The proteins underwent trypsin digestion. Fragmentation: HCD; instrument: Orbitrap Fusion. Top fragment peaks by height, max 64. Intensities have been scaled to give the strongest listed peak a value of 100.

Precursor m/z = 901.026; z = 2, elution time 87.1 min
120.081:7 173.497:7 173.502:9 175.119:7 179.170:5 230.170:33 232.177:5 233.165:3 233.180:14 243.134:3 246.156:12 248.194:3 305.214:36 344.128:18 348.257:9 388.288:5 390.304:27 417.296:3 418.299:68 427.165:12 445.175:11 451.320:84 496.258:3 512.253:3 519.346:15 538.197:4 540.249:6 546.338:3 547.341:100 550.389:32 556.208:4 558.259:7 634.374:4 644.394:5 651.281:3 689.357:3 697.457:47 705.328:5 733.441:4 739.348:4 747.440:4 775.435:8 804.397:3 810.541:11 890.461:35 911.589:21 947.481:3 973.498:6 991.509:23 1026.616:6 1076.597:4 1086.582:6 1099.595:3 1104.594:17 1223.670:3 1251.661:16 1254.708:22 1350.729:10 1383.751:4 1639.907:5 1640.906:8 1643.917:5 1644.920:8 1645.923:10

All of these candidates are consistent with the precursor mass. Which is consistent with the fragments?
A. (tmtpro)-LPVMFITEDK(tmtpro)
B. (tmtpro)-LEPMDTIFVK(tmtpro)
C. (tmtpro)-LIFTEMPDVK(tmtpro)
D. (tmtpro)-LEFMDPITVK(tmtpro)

(tmtpro)-LEPMDTIFVK(tmtpro), option B. Matched b and y ions per candidate: 4 for A, 17 for B, 6 for C and 8 for D.

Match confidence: 0.99
Peak assignments:
Imm-F	120.08
cleaved tag	305.21
int(PMD)	344.13
a1	390.30
b1	418.30
int(PMDT)	445.18
y1	451.32
a2	519.35
b2	547.34
y2	550.39
int(PMDTI)	558.26
b3	644.39
y3	697.46
int(PMDTIF)	705.33
a4	747.44
b4	775.44
y4	810.54
b5	890.46
y5	911.59
b6-H2O	973.50
b6	991.51
y6	1026.62
a7	1076.60
b7-H2O	1086.58
b7	1104.59
a8	1223.67
b8	1251.66
y8	1254.71
b9	1350.73
y9	1383.75